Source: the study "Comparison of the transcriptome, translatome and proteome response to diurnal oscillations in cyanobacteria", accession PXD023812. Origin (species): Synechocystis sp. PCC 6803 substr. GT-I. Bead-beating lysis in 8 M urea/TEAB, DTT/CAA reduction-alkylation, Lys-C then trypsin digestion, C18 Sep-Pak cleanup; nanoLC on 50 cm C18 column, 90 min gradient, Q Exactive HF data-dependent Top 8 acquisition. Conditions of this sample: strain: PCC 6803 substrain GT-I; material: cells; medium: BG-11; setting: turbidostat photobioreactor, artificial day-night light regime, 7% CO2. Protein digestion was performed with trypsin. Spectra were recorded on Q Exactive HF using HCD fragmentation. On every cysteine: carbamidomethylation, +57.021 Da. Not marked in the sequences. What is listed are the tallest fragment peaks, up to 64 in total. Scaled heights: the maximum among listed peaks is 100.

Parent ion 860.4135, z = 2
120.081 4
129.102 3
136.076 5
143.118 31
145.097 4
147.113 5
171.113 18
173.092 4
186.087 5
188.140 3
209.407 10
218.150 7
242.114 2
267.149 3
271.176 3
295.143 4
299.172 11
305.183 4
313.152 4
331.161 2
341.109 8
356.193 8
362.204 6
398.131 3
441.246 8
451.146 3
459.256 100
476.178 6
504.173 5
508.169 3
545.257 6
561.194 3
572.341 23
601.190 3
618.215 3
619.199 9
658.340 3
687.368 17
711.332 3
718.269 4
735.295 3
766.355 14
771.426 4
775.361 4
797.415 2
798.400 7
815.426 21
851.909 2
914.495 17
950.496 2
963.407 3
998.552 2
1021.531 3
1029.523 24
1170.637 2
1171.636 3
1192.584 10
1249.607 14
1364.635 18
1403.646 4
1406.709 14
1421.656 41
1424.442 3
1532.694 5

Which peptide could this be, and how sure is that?
#1 GLQGN[+0.9840]GYDVQDLPGSAK (prob. 99%)

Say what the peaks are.
  147.113 y1
  218.150 y2
  305.183 y3
  362.204 y4
  459.256 y5
  572.341 y6
  687.368 y7
  815.426 y8
  914.495 y9
  1029.523 y10
  1192.584 y11
  1249.607 y12
  1364.635 y13
  1421.656 y14
  711.332 y14++
  775.361 y15++
  171.113 b2
  299.172 b3
  356.193 b4
  129.102 y1-H2O
  441.246 y5-H2O
  797.415 y8-H2O
  798.400 y8-NH3
  1403.646 y14-H2O
  1532.694 y15-NH3
  766.355 y15-H2O++
  143.118 a2
  271.176 a3
  186.087 int. QG
  242.114 int. PGS
  313.152 int. PGSA
  451.146 int. N[+0.9840]GYD
  136.076 imm(Y)

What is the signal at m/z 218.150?
The annotation at m/z 218.150 is y2, which stands for the last 2 residues (AK), charge 1+.